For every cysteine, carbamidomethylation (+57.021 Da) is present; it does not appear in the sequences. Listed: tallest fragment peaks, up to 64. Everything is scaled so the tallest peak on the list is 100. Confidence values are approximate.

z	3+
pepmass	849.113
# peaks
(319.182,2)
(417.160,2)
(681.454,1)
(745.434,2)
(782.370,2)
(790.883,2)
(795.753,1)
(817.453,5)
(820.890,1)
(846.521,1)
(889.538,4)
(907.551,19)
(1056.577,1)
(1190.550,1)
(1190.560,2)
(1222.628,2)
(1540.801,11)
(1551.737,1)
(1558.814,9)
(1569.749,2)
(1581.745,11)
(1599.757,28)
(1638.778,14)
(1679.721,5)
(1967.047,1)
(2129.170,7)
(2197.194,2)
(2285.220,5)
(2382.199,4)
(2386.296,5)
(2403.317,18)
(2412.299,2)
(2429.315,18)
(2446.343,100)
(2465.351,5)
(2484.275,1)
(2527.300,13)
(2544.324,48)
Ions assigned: 681.454: y5, 907.551: y7 +PE, 2129.170: y18, 417.160: b3 +SR(+6.02)S(+79.97), 1638.778: b14, 889.538: y7-H2O, 1056.577: y18-NH3++, 319.182: b3-H3PO4, 1540.801: b14-H3PO4
Interpretation: SR(+6.02)S(+79.97)PITTNHR(+6.02)PSPDPEQR(+6.02)PLR(+6.02) [toss-up] / S(+79.97)R(+6.02)SPITTNHR(+6.02)PSPDPEQR(+6.02)PLR(+6.02) [long shot]
Neutral mass: 2544.317 Da

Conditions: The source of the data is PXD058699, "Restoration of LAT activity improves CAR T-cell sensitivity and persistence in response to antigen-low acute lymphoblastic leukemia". Sample source (organism): Homo sapiens. The protease here was trypsin. Acquisition was done on Q Exactive HF-X. Multiply charged fragments may be listed at their singly charged m/z, since the data were charge-deconvoluted.